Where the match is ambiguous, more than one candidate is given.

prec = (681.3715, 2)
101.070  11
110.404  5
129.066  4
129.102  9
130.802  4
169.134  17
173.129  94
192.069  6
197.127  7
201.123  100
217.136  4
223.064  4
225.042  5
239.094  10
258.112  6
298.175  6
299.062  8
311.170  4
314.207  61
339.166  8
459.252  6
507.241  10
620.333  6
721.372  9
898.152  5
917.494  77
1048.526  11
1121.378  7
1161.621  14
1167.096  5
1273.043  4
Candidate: TVLMPVTITGSDK (prob. 99%)
Mods: none
Matched intensity: 80%
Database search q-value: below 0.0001
Species: Bacillus subtilis
Neutral mass: 1360.728 Da
Stretches of unproven order: T1-V2, P5-V6, T7-I8, T9-K13
Annotation: b2 201.123, a2 173.129, y9 917.494, b3 314.207, int(PV-28) 169.134, y11 1161.621, y10 1048.526, y5 507.241, y7 721.372, y1-18 129.102, int(PV) 197.127, int(PVT) 298.175, y9^2+ 459.252

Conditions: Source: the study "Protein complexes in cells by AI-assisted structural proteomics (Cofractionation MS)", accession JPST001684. The material is from Bacillus subtilis subsp. subtilis str. 168. Recorded for this sample: strain: 168. The peptides come from proteins digested with trypsin. These spectra were measured on Q Exactive.